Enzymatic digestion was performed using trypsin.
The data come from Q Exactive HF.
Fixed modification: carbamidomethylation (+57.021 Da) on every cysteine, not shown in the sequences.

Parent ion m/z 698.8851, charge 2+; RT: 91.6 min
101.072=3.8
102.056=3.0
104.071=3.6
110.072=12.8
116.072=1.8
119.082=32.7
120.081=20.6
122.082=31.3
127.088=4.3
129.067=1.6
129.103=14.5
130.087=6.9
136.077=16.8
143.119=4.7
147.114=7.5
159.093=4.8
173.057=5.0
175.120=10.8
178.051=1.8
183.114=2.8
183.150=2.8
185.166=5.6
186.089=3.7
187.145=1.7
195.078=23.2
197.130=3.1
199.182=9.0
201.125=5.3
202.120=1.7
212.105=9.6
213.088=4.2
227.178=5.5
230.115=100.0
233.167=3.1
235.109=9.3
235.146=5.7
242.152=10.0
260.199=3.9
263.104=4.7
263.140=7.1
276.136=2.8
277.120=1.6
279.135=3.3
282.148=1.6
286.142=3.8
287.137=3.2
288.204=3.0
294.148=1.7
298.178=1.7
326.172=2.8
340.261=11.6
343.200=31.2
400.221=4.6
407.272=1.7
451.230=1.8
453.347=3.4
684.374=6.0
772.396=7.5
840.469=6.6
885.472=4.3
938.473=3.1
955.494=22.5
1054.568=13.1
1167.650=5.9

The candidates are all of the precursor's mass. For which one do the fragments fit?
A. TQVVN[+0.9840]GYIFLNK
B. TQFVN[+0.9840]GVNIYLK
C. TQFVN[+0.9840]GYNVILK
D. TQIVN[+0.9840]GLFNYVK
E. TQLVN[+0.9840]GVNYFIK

Choice E, TQLVN[+0.9840]GVNYFIK. The b and y ion matches total 3 for A, 4 for B, 4 for C, 7 for D and 10 for E.

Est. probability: 99%
Marked peaks: 101.072 is imm Q | 120.081 is imm F | 129.103 is y1-H2O | 130.087 is y1-NH3 | 136.077 is imm Y | 147.114 is y1 | 173.057 is int(N[+0.9840]G) | 202.120 is a2 | 212.105 is b2-H2O | 213.088 is b2-NH3 | 230.115 is b2 | 242.152 is int(QL) | 260.199 is y2 | 326.172 is b3-NH3 | 343.200 is b3 | 407.272 is y3 | 684.374 is y5 | 840.469 is y7 | 938.473 is y8-NH3 | 955.494 is y8 | 1054.568 is y9 | 1167.650 is y10